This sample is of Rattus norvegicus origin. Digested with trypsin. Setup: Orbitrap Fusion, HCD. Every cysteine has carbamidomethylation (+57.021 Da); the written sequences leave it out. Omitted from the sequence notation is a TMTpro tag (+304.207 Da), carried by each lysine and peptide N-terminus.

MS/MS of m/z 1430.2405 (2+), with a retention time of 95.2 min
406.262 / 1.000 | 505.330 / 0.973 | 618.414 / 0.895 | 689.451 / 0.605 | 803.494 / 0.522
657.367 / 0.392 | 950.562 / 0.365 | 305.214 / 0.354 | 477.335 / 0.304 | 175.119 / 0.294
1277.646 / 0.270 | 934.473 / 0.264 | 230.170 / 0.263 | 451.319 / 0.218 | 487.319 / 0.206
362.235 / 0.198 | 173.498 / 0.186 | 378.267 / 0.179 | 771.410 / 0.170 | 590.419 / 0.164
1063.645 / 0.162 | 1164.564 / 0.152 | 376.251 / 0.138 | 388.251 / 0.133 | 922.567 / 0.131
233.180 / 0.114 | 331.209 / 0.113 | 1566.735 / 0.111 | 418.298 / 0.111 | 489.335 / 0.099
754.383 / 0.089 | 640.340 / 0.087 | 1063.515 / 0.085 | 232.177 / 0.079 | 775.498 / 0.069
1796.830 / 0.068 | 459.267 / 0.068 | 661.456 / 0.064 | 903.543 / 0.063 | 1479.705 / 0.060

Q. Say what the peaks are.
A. y1 at 175.119, y3 at 331.209, y4 at 459.267, y6 at 657.367, y7 at 771.410, y8 at 934.473, y9 at 1063.515, y10 at 1164.564, y11 at 1277.646, y13 at 1479.705, y14 at 1566.735, y16 at 1796.830, b1 at 406.262, b2 at 505.330, b3 at 618.414, b4 at 689.451, b5 at 803.494, b6 at 950.562, b7 at 1063.645, y6-NH3 at 640.340, y7-NH3 at 754.383, b2-H2O at 487.319, a1 at 378.267, a2 at 477.335, a3 at 590.419, a4 at 661.456, a5 at 775.498, a6 at 922.567, tag ion at 305.214

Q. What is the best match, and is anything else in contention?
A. TVLANFLTESSDITEYNPTQGVR
Conf.: high
Close rivals: none in contention

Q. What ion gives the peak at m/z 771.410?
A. The peak at m/z 771.410 is y7: the last 7 residues (NPTQGVR), charge 1+.

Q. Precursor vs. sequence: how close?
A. The expected m/z is 1430.2384, making the error +1.5 ppm.

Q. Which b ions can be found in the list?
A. b1, b2, b3, b4, b5, b6 and b7.